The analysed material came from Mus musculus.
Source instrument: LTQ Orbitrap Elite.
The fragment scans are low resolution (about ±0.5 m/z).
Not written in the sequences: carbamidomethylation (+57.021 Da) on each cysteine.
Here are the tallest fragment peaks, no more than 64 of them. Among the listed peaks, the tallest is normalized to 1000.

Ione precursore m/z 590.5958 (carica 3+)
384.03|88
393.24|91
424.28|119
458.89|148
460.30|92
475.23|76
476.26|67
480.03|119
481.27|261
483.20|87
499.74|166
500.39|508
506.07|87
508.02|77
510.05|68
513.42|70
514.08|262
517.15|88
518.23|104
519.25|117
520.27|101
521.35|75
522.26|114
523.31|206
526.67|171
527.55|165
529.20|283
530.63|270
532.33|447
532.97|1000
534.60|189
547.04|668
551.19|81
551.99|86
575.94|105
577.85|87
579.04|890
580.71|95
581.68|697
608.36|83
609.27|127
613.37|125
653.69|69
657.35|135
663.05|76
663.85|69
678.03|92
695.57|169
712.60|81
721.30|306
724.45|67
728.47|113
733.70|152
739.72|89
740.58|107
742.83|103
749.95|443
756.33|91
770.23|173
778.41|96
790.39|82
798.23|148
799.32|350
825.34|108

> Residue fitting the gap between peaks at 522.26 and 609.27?
The two peaks differ by 87.01; this matches serine (S), residue mass 87.03.

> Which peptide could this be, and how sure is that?
SSGPQRPHS(ph)FSEAFR
Match probability: 0.99
Competing matches: none found

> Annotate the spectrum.
393.24 y3, 424.28 b8^2, 458.89 b9-98^2, 522.26 y4, 532.33 b10-98^2, 575.94 b11-98^2, 579.04 y9^2, 581.68 b10^2, 609.27 y5, 613.37 b6, 657.35 y10^2, 721.30 y11^2, 756.33 y6

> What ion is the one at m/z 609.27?
mz=609.27; ion=y5; description=the last 5 residues (SEAFR), charge 1+

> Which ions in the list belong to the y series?
y3, y4, y5, y6, y9, y10 and y11.

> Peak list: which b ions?
b6, b8 and b10.